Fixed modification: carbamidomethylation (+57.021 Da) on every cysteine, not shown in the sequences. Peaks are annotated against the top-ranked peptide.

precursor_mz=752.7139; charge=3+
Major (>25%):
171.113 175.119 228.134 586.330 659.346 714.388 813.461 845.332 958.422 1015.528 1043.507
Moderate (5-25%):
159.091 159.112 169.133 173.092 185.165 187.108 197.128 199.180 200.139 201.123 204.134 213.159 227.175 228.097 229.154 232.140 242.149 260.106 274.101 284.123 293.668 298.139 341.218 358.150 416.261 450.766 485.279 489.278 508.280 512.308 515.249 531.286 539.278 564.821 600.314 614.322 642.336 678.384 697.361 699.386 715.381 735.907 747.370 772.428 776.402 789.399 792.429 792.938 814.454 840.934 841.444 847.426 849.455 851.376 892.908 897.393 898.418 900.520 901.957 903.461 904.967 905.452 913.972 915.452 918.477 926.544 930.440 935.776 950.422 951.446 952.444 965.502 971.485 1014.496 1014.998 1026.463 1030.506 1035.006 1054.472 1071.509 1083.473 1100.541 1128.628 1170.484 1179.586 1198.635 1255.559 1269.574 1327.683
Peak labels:
  175.119 y1+ +R
  232.140 y2+ +G
  416.261 y4+ +AI
  531.286 y5+ +D
  659.346 y6+ +Q
  772.428 y7+ +L
  900.520 y8+ +K
  450.766 y8++
  508.280 y9++ +D
  1128.628 y10+ +L
  564.821 y10++
  678.384 y12++ +NL
  792.429 y14++ +NN
  849.455 y15++ +N
  913.972 y16++ +E
  971.485 y17++ +D
  1014.998 y18++ +S
  1043.507 y19++ +G
  171.113 b2+ +GL
  228.134 b3+ +G
  840.934 y15-NH3++
  904.967 y16-H2O++
  905.452 y16-NH3++
  1035.006 y19-NH3++
  200.139 a3+
  242.149 internal AIG
  341.218 internal NLL
  792.938 y14++ isotope
ID: GLGSDENNNNLLDKLQDAIGR
Match confidence: confident, 99%
Precursor error: +2.5 ppm; Source protein: DENN domain and WD repeat-containing protein SCD1 isoform X1 (LOC107811481, A0A1S4BSM9); Residues: 434-454; Observed mass: 2255.120 Da

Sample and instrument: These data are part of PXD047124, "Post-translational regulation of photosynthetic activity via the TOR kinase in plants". The sample originates from Nicotiana benthamiana. Conditions of this sample: material: leaf; treatment: AZD-8055 (TOR inhibitor); dose: 10 µM. Digested with trypsin. Spectra were recorded on Q Exactive using HCD fragmentation.